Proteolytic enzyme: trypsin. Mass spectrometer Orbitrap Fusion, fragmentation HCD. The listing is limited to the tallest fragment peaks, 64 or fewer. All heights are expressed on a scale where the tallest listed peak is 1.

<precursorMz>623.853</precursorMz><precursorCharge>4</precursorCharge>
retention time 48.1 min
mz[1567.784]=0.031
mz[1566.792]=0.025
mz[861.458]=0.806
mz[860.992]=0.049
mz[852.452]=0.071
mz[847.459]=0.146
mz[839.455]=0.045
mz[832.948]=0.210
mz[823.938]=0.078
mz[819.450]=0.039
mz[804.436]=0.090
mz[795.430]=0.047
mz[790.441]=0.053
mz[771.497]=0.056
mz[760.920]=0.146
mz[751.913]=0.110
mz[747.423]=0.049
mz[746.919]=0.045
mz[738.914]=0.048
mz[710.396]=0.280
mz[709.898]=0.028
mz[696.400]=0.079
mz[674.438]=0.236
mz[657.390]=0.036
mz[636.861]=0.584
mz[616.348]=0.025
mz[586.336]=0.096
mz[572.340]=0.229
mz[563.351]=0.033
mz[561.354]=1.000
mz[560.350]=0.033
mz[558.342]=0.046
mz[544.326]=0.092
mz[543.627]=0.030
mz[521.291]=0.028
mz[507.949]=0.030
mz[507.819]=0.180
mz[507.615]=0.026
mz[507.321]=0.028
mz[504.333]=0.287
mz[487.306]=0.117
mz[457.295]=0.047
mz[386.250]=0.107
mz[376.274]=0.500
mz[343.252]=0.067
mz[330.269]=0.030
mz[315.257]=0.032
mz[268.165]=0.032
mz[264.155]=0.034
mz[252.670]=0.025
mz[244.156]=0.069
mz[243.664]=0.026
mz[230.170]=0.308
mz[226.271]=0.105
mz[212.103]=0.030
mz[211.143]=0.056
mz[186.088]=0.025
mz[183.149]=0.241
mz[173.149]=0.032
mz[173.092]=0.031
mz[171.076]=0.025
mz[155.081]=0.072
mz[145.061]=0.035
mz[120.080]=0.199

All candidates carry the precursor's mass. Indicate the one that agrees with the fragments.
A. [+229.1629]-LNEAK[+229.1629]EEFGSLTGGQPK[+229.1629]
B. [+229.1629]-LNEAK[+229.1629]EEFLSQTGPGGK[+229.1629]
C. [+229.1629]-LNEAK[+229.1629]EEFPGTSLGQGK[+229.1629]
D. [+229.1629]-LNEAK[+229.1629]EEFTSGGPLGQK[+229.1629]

The answer is D, [+229.1629]-LNEAK[+229.1629]EEFTSGGPLGQK[+229.1629]. For the b and y ions, the match counts are 10 for A, 9 for B, 10 for C and 18 for D.

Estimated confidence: secure
Fragment matches: 561.35: y3, 861.46: b12++, 636.86: b7++, 376.27: y1, 230.17: whole tag, 504.33: y2, 710.40: b8++, 183.15: internal-PL-CO, 674.44: y4, 572.34: b6++, 832.95: b11++, 120.08: immonium F, 507.82: b5++, 760.92: b9++, 487.31: y2-NH3, 751.91: b9-H2O++, 386.25: y5++, 586.34: b3, 544.33: y3-NH3, 804.44: b10++, 823.94: b11-H2O++, 155.08: internal-GP, 852.45: b12-H2O++, 244.16: y2-NH3++, 343.25: b1, 771.50: y5, 211.14: internal-PL, 457.30: b2, 795.43: b10-H2O++, 558.34: a3, 145.06: internal-SG, 268.17: internal-GPL, 315.26: a1, 212.10: internal-GGP, 252.67: y2++, 186.09: internal-GQ, 616.35: internal-K[+229.1629]EE